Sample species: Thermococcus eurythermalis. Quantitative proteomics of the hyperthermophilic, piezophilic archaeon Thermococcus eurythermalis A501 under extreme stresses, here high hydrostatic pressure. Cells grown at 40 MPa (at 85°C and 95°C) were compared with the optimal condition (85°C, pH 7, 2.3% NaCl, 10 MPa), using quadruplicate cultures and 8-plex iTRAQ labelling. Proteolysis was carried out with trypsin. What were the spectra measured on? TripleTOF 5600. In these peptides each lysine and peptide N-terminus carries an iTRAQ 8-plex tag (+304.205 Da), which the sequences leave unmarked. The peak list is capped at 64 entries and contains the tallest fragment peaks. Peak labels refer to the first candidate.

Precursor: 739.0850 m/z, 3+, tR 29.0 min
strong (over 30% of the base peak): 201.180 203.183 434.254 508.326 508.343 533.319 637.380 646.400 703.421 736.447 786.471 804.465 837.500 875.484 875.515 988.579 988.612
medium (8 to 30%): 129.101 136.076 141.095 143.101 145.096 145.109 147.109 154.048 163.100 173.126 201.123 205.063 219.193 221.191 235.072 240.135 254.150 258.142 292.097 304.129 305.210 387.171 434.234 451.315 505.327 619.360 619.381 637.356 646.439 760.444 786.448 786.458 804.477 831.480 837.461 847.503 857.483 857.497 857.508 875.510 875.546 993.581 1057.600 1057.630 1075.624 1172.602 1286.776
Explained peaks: 451.32 = y_1 | 508.34 = y_2 | 637.38 = y_3 | 736.45 = y_4 | 837.50 = y_5 | 993.58 = y_7 | 434.25 = b_1 | 533.32 = b_2 | 646.40 = b_3 | 703.42 = b_4 | 804.48 = b_5 | 875.52 = b_6 | 988.61 = b_7 | 1075.62 = b_8 | 619.38 = y_3-H2O | 786.47 = b_5-H2O | 857.51 = b_6-H2O | 1057.63 = b_8-H2O | 505.33 = a_2 | 173.13 = internal LS-CO | 201.12 = internal LS | 205.06 = internal M(ox)G | 235.07 = internal SM(ox) | 240.14 = internal GVT-H2O | 258.14 = internal GVT | 292.10 = internal SM(ox)G | 304.13 = internal M(ox)GV | 305.21 = intact tag
Sequence: EVIGTALSM(ox)GVTVEGK
Certainty: 99%
Elemental formula: C82[13C]14H167N23[15N]2O31S | Monoisotopic mass: 2214.2391 Da | Precursor mass error: -2.7 ppm | Bonds covered: 14 of 15 | Protein's organism: Thermococcus eurythermalis | Order not shown by the fragments: G10-V11